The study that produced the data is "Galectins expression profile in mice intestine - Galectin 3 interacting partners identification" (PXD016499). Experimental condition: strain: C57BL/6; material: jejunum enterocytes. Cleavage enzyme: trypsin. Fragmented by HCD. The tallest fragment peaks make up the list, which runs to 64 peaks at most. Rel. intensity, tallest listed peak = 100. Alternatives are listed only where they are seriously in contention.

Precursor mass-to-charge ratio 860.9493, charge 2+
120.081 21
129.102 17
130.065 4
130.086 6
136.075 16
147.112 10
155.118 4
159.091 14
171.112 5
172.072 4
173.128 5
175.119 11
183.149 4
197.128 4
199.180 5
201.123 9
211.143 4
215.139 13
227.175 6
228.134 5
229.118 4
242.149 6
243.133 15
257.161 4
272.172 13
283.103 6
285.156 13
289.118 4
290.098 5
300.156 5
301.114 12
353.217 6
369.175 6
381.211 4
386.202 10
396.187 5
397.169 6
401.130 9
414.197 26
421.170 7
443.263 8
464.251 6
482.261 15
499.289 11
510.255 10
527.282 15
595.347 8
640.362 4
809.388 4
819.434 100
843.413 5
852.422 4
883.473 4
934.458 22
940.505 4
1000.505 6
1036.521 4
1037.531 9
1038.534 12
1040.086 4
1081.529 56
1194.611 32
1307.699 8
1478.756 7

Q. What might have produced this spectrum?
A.
1. IEGNLIFDPSSYLPR (99%)

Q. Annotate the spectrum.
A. 175.119 y1, 272.172 y2, 819.434 y7, 934.458 y8, 1081.529 y9, 1194.611 y10, 1307.699 y11, 1478.756 y13, 243.133 b2, 300.156 b3, 414.197 b4, 527.282 b5, 640.362 b6, 396.187 b4-H2O, 397.169 b4-NH3, 510.255 b5-NH3, 215.139 a2, 386.202 a4, 499.289 a5, 852.422 p-NH3++, 172.072 int(GN), 183.149 int(LP-CO), 199.180 int(LI-CO), 211.143 int(LP), 227.175 int(LI), 228.134 int(NL), 283.103 int(EGN-H2O), 285.156 int(GNL), 301.114 int(EGN), 120.081 imm(F), 136.075 imm(Y)

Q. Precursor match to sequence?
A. The mass error is +0.5 ppm, as the calculated m/z is 860.9489.

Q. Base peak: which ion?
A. Peak m/z 819.434 -> y7: the last 7 residues (PSSYLPR), charge 1+.

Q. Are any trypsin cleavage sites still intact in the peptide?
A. No missed cleavages.

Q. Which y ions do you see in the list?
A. y1, y2, y7, y8, y9, y10, y11 and y13.